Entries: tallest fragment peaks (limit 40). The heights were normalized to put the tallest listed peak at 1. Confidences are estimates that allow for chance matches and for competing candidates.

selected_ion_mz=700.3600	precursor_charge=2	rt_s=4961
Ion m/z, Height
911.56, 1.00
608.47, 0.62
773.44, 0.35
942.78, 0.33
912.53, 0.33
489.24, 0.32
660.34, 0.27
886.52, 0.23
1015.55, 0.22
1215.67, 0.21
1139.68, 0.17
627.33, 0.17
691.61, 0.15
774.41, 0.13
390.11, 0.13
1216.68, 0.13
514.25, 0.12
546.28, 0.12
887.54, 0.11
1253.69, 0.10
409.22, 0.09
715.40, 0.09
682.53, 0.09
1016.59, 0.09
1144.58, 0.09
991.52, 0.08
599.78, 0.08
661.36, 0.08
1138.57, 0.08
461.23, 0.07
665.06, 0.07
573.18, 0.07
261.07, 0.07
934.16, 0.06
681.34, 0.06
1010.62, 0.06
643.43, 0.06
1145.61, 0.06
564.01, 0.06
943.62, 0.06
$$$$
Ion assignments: {"409.22": "y3", "546.28": "y4", "660.34": "y5", "773.44": "y6", "886.52": "y7", "1015.55": "y8", "1144.58": "y9", "1215.67": "y10", "608.47": "y10++", "665.06": "y11++", "514.25": "b5", "627.33": "b6", "991.52": "b9", "1138.57": "b10", "1253.69": "b11", "643.43": "y5-NH3", "564.01": "y9-H2O++", "691.61": "prec-H2O++", "661.36": "y5 M+1", "774.41": "y6 M+1", "887.54": "y7 M+1", "1016.59": "y8 M+1", "1145.61": "y9 M+1", "1216.68": "y10 M+1"}
Proposed peptides:
- AIAEEIINHFDK: fairly confident
Formula: C63H98N16O20
Theoretical neutral mass: 1398.7143 Da
Bonds covered: 11 of 11
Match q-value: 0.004
Organism: Thermaerobacillus caldiproteolyticus
Precursor neutral mass: 1398.705 Da

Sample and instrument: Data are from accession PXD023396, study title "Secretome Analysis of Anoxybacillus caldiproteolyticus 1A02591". The sample material stems from Thermaerobacillus caldiproteolyticus. Sample details: strain: 1A02591; material: culture supernatant (secretome); medium: casein medium (0.3% casein, 0.2% yeast extract, artificial seawater, pH 7.5); time: 12 h growth at 55°C; extract: TCA/acetone precipitated proteins, trypsin digest; genome: JAEILW000000000. The protease used was trypsin. Spectra from LTQ Orbitrap Elite, fragmentation method CID. Fragment m/z values are accurate only to about 0.5.